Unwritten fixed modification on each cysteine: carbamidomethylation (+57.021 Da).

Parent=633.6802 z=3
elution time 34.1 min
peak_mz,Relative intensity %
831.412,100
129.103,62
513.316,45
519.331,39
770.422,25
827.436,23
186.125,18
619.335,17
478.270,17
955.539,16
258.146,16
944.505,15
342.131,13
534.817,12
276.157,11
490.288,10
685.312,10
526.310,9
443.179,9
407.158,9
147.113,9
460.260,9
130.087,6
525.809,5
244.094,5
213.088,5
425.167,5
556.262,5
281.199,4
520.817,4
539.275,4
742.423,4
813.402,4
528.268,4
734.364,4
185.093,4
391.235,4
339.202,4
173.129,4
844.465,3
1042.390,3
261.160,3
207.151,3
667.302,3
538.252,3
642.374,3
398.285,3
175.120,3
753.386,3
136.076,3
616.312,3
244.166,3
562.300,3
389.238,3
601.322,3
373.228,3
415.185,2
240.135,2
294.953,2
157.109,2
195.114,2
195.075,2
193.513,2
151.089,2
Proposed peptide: RKIDQEGKIPDETLEK
Confidence in the match: near certain
Alternatives: -
Modifications: none
Elemental formula: C81H139N23O29
Error: +4.1 ppm
Share of listed intensity explained: 74%
Backbone bonds with an ion: 12 of 15
Protein match: Complex I assembly factor ACAD9, mitochondrial (ACAD9, Q9H845)
Residues the ladder does not order: R1-I3, Q5-E6
Matched peaks:
y7	831.412
y1-H2O	129.103
b4	513.316
b6	770.422
b7	827.436
internal-GK	186.125
y5	619.335
b8²⁺	478.270
b8	955.539
y2-H2O	258.146
y8	944.505
internal-PDE	342.131
b9²⁺	534.817
y2	276.157
y4	490.288
internal-PDET	443.179
y1	147.113
y1-NH3	130.087
b9-H2O²⁺	525.809
internal-DQ	244.094
internal-PD	213.088
internal-PDETL	556.262
a6	742.423
y7-H2O	813.402
y6	734.364
internal-PD-CO	185.093
b3	398.285
b6-NH3	753.386
y3	389.238
y5-H2O	601.322

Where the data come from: Species sampled: Homo sapiens. Peptides were fragmented with HCD.